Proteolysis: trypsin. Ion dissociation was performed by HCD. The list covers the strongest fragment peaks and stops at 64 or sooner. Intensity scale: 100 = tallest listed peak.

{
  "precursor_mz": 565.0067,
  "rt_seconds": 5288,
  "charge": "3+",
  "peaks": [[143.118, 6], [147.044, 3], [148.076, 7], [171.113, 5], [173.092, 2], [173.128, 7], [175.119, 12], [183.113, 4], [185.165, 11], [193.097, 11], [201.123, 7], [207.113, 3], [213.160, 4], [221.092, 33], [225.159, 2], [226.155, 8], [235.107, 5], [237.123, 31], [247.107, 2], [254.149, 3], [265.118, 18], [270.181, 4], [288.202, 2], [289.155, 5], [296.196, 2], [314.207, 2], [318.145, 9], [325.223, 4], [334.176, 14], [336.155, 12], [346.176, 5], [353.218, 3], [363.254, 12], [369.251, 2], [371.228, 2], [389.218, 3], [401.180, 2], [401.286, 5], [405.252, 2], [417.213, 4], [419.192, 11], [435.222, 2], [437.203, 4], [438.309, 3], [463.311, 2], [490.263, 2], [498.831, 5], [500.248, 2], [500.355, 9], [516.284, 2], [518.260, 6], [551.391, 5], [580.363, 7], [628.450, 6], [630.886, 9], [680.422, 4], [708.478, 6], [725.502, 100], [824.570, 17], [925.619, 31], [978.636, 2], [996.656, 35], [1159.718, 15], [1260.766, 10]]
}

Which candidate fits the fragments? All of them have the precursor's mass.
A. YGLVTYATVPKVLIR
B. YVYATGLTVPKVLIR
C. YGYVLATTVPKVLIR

Option A, YGLVTYATVPKVLIR.

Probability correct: 99%
Annotated peaks: 725.502 -> y6+; 996.656 -> y9+; 221.092 -> b2+; 925.619 -> y8+; 237.123 -> internal-TY-CO; 265.118 -> internal-TY; 824.570 -> y7+; 1159.718 -> y10+; 334.176 -> b3+; 175.119 -> y1+; 363.254 -> y6++; 336.155 -> internal-TYA; 193.097 -> a2+; 185.165 -> internal-LV-CO; 1260.766 -> y11+; 500.355 -> y4+; 630.886 -> y11++; 318.145 -> internal-TYA-H2O; 226.155 -> internal-PK; 201.123 -> internal-VT; 173.128 -> internal-VT-CO; 580.363 -> y10++; 708.478 -> y6-NH3+; 628.450 -> y5+; 143.118 -> internal-GL-CO; 171.113 -> internal-GL; 401.286 -> y3+; 235.107 -> internal-YA; 551.391 -> internal-PKVLI; 498.831 -> y9++; 325.223 -> internal-VPK; 270.181 -> internal-GLV; 213.160 -> internal-LV; 680.422 -> y12++; 183.113 -> internal-VT-H2O; 437.203 -> internal-TYAT; 207.113 -> internal-YA-CO; 438.309 -> internal-PKVL; 173.092 -> internal-AT; 314.207 -> internal-LVT; 435.222 -> internal-VTYA; 516.284 -> b5-H2O+; 978.636 -> y9-H2O+; 296.196 -> internal-LVT-H2O; 288.202 -> y2+; 371.228 -> internal-GLVT; 463.311 -> y8++; 247.107 -> internal-TY-H2O